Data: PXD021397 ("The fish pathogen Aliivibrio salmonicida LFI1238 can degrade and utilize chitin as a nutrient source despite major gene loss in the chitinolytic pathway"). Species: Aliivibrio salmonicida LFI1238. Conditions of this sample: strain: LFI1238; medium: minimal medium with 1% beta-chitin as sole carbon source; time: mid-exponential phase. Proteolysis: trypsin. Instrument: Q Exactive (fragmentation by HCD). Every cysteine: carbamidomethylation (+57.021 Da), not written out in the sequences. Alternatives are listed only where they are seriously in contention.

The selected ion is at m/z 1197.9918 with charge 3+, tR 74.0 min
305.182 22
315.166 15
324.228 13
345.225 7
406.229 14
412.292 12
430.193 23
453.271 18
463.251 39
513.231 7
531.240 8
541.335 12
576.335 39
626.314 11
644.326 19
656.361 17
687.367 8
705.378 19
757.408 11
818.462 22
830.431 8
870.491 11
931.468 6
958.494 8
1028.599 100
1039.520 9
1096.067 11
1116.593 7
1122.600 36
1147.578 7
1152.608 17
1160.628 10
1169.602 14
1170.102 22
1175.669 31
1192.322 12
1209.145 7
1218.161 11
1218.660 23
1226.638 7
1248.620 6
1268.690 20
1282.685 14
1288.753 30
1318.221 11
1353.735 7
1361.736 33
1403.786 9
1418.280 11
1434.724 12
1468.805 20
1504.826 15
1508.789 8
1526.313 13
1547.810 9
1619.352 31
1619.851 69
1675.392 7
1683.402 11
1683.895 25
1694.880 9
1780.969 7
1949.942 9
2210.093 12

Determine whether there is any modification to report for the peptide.
Negative.

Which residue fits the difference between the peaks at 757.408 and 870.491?
Observed 113.083, residue mass 113.084, matched to leucine or isoleucine (L/I).

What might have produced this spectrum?
IIKGEDTISVTGNVLRDYLTDLFPILELGTSAK (99%)

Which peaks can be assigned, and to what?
{"y10": 1028.599, "y30++ 13C": 1619.851, "y5": 463.251, "y6": 576.335, "y31+++": 1122.600, "y25++": 1361.736, "y11": 1175.669, "y30++": 1619.352, "y12": 1288.753, "y31++ 13C": 1683.895, "KGED internal": 430.193, "y22++ 13C": 1218.660, "y3": 305.182, "y8": 818.462, "y27++": 1468.805, "y23++": 1268.690, "y7": 705.378, "PILE internal": 453.271, "b6": 656.361, "b21++": 1152.608, "y14": 1504.826, "KGE internal": 315.166, "y4": 406.229, "b23++": 1282.685, "PIL internal": 324.228, "y28++": 1526.313, "b4": 412.292, "b5": 541.335, "prec-NH3+++": 1192.322, "b8": 870.491, "y26++": 1418.280, "b7": 757.408, "y24++": 1318.221, "y22++": 1218.161, "y31++": 1683.402, "y13": 1403.786, "y7-H2O": 687.367, "y16": 1780.969, "b22++": 1209.145}